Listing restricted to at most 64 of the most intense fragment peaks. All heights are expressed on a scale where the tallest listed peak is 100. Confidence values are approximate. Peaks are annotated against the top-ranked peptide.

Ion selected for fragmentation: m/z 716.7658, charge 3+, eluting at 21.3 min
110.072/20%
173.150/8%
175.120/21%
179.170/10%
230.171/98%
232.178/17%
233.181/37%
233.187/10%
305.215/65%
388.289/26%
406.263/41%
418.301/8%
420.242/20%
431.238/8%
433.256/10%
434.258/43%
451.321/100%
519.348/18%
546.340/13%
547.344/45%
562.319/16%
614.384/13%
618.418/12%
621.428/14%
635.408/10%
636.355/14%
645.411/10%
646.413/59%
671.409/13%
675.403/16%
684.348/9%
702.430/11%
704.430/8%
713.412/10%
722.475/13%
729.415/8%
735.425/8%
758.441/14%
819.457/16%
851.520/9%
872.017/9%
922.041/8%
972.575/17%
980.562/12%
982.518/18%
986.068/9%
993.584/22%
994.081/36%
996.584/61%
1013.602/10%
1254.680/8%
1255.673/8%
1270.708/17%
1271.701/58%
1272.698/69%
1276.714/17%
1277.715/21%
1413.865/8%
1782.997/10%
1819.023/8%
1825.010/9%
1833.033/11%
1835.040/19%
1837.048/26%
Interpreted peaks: 451.32 y1+ +K(+304.21), 635.41 y6++, 1413.87 y8+ +GS, 872.02 y11++ +TEV, 406.26 b1+ +(+304.21)-T, 636.36 b3+ +TE, 735.43 b4+ +V, 305.22 whole tag
Candidates:
- (+304.21)-TTEVGSASEVK(+304.21)K(+304.21) [fairly confident]
Mods: a TMTpro tag on the N-terminus, a TMTpro tag on K11 and a TMTpro tag on K12; Chemical formula: C75[13C]21H165N17[15N]6O30; Precursor error: +6.3 ppm; Matched intensity: 18%; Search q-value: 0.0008; From protein: Band 4.1-like protein 2 (Epb41l2, O70318); Taxon: Mus musculus

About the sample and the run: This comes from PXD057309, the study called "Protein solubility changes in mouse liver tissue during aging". Sample: Mus musculus. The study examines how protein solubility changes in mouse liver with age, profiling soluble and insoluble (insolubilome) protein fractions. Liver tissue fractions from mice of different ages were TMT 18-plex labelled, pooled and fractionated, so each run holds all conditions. The protein sample was treated with trypsin for digestion. The peptide ions were fragmented by HCD; the mass spectrometer was Orbitrap Exploris 480.